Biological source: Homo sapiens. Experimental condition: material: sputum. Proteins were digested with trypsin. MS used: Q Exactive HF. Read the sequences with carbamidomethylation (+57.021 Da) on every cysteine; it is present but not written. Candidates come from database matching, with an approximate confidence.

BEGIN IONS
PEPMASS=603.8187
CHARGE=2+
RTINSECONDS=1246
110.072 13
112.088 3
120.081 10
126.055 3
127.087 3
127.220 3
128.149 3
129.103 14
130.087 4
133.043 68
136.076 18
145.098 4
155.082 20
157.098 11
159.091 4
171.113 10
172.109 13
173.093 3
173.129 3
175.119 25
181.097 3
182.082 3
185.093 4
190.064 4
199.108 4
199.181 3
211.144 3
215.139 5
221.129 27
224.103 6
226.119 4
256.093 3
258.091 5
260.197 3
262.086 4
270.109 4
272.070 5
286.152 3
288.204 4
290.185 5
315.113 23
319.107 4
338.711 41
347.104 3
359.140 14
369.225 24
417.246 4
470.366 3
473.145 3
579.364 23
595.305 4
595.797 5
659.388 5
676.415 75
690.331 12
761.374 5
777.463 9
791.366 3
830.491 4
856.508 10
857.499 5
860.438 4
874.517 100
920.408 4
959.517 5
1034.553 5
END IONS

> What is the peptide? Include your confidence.
ATCPTPPLPPR 0.99

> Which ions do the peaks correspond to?
- Imm-R-NH3, 112.088
- Imm-C(cam), 133.043
- a2, 145.098
- b2-H2O, 155.082
- internal-PT-CO, 171.113
- b2, 173.093
- y1, 175.119
- internal-PT-H2O, 181.097
- internal-PT, 199.108
- internal-PL, 211.144
- internal-CP, 258.091
- internal-TC, 262.086
- y5++, 290.185
- b3-H2O, 315.113
- y6++, 338.711
- internal-TCP, 359.140
- y3, 369.225
- y5, 579.364
- precursor-NH3++, 595.305
- y6-NH3, 659.388
- y6, 676.415
- y7, 777.463
- y8-H2O, 856.508
- y8, 874.517
- y9, 1034.553

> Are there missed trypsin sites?
There are none.

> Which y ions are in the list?
y1, y3, y5, y6, y7, y8 and y9.